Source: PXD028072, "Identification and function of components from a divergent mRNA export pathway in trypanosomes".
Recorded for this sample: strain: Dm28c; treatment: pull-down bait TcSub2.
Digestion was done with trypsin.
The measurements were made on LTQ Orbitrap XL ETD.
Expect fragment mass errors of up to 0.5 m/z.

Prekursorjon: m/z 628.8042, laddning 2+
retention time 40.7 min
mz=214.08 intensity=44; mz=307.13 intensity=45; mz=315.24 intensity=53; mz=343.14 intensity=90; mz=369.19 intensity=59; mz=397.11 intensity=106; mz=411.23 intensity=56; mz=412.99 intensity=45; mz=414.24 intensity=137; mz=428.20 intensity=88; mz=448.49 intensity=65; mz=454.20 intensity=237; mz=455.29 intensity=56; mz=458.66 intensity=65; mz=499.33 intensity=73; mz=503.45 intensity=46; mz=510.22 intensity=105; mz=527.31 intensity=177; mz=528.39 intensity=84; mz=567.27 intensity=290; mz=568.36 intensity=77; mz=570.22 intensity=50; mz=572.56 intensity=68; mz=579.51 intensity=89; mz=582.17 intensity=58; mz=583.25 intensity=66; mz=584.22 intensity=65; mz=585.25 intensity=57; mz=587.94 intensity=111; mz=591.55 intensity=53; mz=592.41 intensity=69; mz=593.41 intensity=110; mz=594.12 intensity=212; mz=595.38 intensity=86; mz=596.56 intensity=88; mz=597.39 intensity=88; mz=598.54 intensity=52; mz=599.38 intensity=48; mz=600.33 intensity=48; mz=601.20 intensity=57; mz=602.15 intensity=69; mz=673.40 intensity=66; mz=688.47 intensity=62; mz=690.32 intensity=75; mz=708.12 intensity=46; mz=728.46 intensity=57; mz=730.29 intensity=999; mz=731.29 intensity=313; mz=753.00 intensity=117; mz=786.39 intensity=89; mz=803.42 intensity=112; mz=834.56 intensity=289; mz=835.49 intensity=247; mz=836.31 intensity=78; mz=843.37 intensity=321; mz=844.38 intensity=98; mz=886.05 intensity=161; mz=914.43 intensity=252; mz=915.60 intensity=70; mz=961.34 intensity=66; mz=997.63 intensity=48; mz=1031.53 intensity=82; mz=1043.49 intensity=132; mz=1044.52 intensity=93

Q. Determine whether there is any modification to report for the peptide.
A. Yes, it is modified: oxidation on M8 and carbamidomethylation on C9.

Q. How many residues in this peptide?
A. 10 residues long.

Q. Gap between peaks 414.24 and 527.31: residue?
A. Peak-to-peak difference 113.07; matches leucine or isoleucine (L/I), residue mass 113.08.

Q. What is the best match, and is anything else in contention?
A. VNEAIYLM(ox)C(cam)K
Confidence in the match: 99%

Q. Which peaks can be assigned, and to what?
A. 214.08 (b2); 307.13 (y2); 315.24 (a3); 343.14 (b3); 397.11 (b4-NH3); 414.24 (b4); 454.20 (y3); 455.29 (y3 13C); 499.33 (a5); 510.22 (b5-NH3); 527.31 (b5); 528.39 (b5 13C); 567.27 (y4); 568.36 (y4 13C); 579.51 (y9++); 673.40 (b6-NH3); 690.32 (b6); 730.29 (y5); 731.29 (y5 13C); 786.39 (b7-NH3); 803.42 (b7); 843.37 (y6); 844.38 (y6 13C); 914.43 (y7); 915.60 (y7 13C); 1043.49 (y8); 1044.52 (y8 13C)

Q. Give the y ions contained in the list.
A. y2, y3, y4, y5, y6, y7, y8 and y9.

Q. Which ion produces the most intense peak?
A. The annotation at m/z 730.29 is y5, which stands for the last 5 residues (YLMCK), charge 1+.

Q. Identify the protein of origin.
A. 40S ribosomal protein S5 (TCDM_14216, V5BRX6), residues 133 to 142.